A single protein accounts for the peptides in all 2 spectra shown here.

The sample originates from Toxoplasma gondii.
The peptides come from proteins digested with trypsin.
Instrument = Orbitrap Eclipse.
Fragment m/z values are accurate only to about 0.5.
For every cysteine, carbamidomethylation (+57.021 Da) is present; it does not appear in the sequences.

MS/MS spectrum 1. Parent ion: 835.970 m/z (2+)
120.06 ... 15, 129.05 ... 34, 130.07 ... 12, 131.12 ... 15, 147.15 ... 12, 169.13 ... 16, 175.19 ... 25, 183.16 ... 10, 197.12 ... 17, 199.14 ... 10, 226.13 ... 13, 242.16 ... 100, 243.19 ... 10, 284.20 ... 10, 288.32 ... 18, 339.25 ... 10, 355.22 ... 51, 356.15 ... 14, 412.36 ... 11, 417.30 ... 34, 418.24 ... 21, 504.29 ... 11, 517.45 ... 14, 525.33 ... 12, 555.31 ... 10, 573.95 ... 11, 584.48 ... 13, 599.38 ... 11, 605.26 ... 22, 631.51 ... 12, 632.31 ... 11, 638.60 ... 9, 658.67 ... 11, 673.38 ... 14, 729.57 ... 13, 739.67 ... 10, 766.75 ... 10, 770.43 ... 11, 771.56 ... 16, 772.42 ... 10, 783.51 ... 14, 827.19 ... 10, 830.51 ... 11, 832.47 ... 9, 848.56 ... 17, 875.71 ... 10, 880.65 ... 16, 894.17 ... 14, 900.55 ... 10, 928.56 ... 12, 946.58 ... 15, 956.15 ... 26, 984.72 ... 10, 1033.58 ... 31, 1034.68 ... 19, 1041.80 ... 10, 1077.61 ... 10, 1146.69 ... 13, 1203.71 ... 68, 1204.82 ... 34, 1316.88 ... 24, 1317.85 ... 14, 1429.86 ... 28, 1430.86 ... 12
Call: LQLIGLSNNITDIEK
P(correct): 0.99
Peak labels:
m/z 129.05: y1-H2O
m/z 147.15: y1
m/z 242.16: b2
m/z 355.22: b3
m/z 356.15: b3 iso1
m/z 504.29: y4
m/z 517.45: y9^2
m/z 525.33: b5
m/z 573.95: y10^2
m/z 605.26: y5
m/z 638.60: b6
m/z 827.19: p-H2O^2
m/z 832.47: y7
m/z 928.56: y8-H2O
m/z 946.58: y8
m/z 1033.58: y9
m/z 1034.68: y9 iso1
m/z 1146.69: y10
m/z 1203.71: y11
m/z 1204.82: y11 iso1
m/z 1316.88: y12
m/z 1317.85: y12 iso1
m/z 1429.86: y13
m/z 1430.86: y13 iso1

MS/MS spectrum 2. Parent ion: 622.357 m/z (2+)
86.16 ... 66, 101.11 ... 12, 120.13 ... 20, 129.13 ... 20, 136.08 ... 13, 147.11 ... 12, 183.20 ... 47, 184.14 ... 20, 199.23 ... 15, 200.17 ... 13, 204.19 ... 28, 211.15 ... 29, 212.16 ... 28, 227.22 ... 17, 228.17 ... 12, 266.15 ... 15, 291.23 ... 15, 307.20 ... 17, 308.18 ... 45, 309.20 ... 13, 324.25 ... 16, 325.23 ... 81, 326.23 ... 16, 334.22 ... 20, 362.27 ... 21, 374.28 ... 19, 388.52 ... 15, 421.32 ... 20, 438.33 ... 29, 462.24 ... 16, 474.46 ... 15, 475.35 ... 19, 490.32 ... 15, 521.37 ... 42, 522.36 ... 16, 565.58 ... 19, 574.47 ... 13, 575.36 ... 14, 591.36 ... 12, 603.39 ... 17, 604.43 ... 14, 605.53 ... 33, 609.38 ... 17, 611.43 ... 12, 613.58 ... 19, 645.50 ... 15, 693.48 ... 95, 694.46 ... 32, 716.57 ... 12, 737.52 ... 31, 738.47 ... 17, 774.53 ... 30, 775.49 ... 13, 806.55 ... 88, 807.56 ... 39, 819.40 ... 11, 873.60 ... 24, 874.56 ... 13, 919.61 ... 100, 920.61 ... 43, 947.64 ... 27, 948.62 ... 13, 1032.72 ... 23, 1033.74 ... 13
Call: NPILLGDFGIGK
P(correct): 0.99
Peak labels:
m/z 86.16: Imm-L/I
m/z 120.13: Imm-F
m/z 129.13: y1-H2O
m/z 147.11: y1
m/z 204.19: y2
m/z 212.16: b2
m/z 307.20: b3-H2O
m/z 308.18: b3-NH3
m/z 325.23: b3
m/z 374.28: y4
m/z 421.32: b4-NH3
m/z 438.33: b4
m/z 521.37: y5
m/z 522.36: y5 iso1
m/z 565.58: y11^2
m/z 591.36: b6-NH3
m/z 613.58: p-H2O^2
m/z 693.48: y7
m/z 694.46: y7 iso1
m/z 806.55: y8
m/z 807.56: y8 iso1
m/z 919.61: y9
m/z 920.61: y9 iso1
m/z 1032.72: y10
m/z 1033.74: y10 iso1

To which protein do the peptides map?
Chaperone clp, putative (TGME49_302000, S8EMK0).

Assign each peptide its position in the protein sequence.
NPILLGDFGIGK (190-201), LQLIGLSNNITDIEK (300-314).

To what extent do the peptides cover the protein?
covered=27; length=754 residues; coverage=4%